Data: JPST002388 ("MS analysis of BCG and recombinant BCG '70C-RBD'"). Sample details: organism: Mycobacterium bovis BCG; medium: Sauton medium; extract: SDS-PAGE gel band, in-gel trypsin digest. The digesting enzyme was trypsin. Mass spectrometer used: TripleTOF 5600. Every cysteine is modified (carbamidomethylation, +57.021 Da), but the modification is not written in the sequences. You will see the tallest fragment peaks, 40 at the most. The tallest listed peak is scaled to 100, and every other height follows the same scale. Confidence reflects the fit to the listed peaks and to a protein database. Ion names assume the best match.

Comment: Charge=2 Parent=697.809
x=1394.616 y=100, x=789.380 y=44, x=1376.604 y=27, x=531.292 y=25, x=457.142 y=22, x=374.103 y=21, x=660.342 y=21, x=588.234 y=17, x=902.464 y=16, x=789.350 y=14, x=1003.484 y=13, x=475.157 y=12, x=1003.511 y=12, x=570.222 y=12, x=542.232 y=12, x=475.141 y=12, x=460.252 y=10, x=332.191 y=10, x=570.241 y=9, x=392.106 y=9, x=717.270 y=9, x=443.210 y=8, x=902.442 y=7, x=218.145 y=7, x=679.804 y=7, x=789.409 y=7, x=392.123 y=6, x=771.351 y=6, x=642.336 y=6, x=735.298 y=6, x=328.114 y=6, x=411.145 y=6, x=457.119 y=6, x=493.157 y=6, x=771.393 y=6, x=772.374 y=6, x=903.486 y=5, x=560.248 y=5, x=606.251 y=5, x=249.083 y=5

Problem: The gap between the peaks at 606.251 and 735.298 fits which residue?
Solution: The gap equals 129.047 and corresponds to glutamate (E), which has a residue mass of 129.043.

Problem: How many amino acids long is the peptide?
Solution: The peptide is 12 residues long.

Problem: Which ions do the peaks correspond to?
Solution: b3-CH4SO at 328.114, y3 at 332.191, b3-H2O at 374.103, b3 at 392.106, y4 at 460.252, b4-H2O at 475.157, b4 at 493.157, y5 at 531.292, b5-H2O at 588.234, b5 at 606.251, y6-H2O at 642.336, y6 at 660.342, b6-H2O at 717.270, b6 at 735.298, y7-H2O at 771.351, y7 at 789.380, y8 at 902.464, y9 at 1003.511, precursor at 1394.616

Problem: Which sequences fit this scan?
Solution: EDM(ox)TLEEAQNAK [99%]

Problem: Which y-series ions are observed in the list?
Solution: y3, y4, y5, y6, y7, y8 and y9.

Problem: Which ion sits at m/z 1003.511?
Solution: Assignment for m/z 1003.511: y9, i.e. the last 9 residues (TLEEAQNAK), charge 1+.